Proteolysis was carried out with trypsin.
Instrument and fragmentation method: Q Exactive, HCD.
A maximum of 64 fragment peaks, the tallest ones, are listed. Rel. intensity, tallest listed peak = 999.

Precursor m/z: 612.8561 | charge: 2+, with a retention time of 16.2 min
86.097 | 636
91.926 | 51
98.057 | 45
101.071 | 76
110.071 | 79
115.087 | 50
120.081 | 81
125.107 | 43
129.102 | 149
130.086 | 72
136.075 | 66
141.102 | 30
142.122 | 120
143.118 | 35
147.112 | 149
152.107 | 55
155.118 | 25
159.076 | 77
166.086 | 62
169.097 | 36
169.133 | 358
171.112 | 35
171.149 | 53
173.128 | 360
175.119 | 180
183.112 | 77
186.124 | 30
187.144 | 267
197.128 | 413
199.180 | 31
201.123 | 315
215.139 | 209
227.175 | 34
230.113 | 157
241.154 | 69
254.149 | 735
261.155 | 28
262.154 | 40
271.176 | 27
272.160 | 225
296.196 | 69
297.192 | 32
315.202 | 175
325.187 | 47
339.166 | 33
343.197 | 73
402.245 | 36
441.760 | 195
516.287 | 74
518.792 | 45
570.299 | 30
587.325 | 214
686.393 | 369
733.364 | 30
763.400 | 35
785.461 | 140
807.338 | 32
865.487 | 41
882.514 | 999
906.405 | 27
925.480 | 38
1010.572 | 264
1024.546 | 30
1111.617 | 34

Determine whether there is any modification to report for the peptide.
Modifications to report: none.

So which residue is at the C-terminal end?
R (arginine).

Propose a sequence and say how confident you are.
LTGAPVVANNLR
Reliability: 99%

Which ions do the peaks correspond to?
175.12 [y(1)], 402.25 [y(3)], 516.29 [y(4)], 587.33 [y(5)], 686.39 [y(6)], 785.46 [y(7)], 882.51 [y(8)], 441.76 [y(8) 2+], 1010.57 [y(10)], 1111.62 [y(11)], 215.14 [b(2)], 272.16 [b(3)], 343.20 [b(4)], 271.18 [y(2)-NH3], 570.30 [y(5)-NH3], 865.49 [y(8)-NH3], 197.13 [b(2)-H2O], 254.15 [b(3)-H2O], 325.19 [b(4)-H2O], 187.14 [a(2)], 315.20 [a(4)], 141.10 [int(AP-CO)], 143.12 [int(VA-CO)], 159.08 [int(TG)], 169.10 [int(AP)], 171.11 [int(VA)], 230.11 [int(TGA)], 296.20 [int(PVV)], 86.10 [imm L/I]

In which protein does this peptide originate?
UDP-N-acetylglucosamine 1-carboxyvinyltransferase (murA, B5Y8H0, Coprothermobacter proteolyticus), residues 360 to 371.

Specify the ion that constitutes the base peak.
The peak at m/z 882.514 is y(8): the last 8 residues (PVVANNLR), charge 1+.